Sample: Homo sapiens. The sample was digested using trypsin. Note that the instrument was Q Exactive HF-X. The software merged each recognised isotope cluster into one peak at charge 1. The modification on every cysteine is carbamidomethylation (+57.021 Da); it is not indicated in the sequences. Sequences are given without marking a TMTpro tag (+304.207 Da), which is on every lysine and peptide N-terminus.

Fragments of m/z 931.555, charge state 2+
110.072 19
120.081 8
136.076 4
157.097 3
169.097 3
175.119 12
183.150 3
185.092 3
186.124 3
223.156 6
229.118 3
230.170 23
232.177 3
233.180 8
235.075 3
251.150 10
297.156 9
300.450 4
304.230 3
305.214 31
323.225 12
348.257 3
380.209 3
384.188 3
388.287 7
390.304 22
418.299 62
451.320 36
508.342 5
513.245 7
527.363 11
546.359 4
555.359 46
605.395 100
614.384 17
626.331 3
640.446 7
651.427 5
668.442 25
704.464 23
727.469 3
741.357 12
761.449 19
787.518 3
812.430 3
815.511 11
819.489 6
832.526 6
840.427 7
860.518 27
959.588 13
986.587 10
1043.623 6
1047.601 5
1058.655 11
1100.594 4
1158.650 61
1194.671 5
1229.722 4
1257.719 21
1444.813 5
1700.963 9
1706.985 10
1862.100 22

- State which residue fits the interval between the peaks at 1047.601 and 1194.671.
  The spacing of 147.070 matches phenylalanine (F), whose residue mass is 147.068.

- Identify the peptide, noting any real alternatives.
  IHLFDIDVPGK [0.99]

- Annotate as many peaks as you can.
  {"110.072": "Imm-H", "120.081": "Imm-F", "223.156": "internal HL-CO", "229.118": "internal DI", "251.150": "internal HL", "305.214": "whole tag", "390.304": "a1+", "418.299": "b1+", "451.320": "y1+", "508.342": "y2+", "513.245": "internal HLFD", "527.363": "a2+", "555.359": "b2+", "605.395": "y3+", "640.446": "a3+", "668.442": "b3+", "704.464": "y4+", "787.518": "a4+", "815.511": "b4+", "819.489": "y5+", "1043.623": "b6+", "1047.601": "y7+", "1158.650": "b7+", "1194.671": "y8+", "1229.722": "a8+", "1257.719": "b8+", "1444.813": "y10+", "1862.100": "precursor+"}

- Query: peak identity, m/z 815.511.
  The ion b4+ accounts for m/z 815.511: the first 4 residues (IHLF), charge 1+.

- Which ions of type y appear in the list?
  y1, y2, y3, y4, y5, y7, y8 and y10.

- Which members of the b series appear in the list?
  b1, b2, b3, b4, b6, b7 and b8.